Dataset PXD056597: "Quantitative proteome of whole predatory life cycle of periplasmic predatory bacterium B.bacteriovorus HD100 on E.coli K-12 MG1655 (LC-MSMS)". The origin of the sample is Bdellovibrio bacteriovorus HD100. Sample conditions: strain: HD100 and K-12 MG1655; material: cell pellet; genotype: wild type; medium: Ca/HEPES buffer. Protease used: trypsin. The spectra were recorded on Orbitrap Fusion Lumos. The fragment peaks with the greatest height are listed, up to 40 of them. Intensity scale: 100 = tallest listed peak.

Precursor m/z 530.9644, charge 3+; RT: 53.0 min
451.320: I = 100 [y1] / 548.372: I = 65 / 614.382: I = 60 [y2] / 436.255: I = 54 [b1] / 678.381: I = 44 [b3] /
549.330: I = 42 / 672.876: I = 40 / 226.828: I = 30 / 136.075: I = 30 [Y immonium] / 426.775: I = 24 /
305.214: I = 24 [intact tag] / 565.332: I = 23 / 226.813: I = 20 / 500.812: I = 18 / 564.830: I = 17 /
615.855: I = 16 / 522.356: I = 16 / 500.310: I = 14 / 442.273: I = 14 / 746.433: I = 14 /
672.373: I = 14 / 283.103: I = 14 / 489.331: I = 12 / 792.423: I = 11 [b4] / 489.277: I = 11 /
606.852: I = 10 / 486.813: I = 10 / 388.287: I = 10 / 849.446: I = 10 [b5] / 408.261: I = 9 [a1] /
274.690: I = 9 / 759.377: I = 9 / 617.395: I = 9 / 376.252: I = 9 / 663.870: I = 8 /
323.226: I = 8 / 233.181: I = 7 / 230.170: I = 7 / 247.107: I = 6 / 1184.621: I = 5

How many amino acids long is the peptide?
8 residues long.

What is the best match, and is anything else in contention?
[TMTpro]-MIENGQYK[TMTpro]
Confidence in the match: 99%

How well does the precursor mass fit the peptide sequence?
A theoretical m/z of 530.9650 puts the error at -1.2 ppm.

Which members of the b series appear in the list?
b1, b3, b4 and b5.

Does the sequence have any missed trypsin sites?
There are none.